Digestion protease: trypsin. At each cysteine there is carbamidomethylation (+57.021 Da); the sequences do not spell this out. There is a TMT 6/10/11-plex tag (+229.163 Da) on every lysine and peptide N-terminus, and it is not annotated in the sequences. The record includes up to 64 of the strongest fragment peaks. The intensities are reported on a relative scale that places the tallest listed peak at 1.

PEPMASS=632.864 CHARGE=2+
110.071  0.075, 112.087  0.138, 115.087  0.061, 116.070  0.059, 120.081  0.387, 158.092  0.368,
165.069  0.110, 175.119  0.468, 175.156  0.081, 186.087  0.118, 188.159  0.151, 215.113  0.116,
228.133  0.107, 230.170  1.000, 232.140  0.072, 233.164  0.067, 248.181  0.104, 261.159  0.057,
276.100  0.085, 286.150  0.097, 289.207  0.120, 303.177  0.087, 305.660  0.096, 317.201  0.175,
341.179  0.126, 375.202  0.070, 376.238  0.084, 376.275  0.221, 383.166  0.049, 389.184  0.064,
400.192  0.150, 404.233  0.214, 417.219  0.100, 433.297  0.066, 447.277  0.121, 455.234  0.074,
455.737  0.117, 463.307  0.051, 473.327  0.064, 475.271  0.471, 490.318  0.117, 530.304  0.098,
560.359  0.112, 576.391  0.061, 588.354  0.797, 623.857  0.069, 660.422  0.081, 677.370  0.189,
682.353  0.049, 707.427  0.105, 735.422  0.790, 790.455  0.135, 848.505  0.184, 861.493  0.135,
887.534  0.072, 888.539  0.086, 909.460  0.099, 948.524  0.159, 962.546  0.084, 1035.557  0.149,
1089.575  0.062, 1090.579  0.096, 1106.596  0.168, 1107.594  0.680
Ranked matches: {"SSAIFINAGR": "99%"}
Modified residues: only the fixed ones; Chemical formula: C53[13C]4H94N15[15N]O16; Bond coverage: 9 of 9; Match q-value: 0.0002; Neutral mass: 1263.713 Da; Order taken from the database: none
What each peak is:
mz,ion
112.087,immonium R-NH3
120.081,immonium F
158.092,y(1)-NH3
175.119,y(1)
186.087,internal NA
215.113,y(2)-NH3
228.133,internal IN
230.170,cleaved tag
232.140,y(2)
233.164,internal IF-CO
261.159,internal IF
286.150,y(3)-NH3
289.207,a(1)
303.177,y(3)
317.201,b(1)
375.202,internal FIN
376.238,a(2)
400.192,y(4)-NH3
404.233,b(2)
417.219,y(4)
447.277,a(3)
475.271,b(3)
530.304,y(5)
560.359,a(4)
588.354,b(4)
623.857,prec-H2O^2+
677.370,y(6)
707.427,a(5)
735.422,b(5)
790.455,y(7)
848.505,b(6)
861.493,y(8)
948.524,y(9)
962.546,b(7)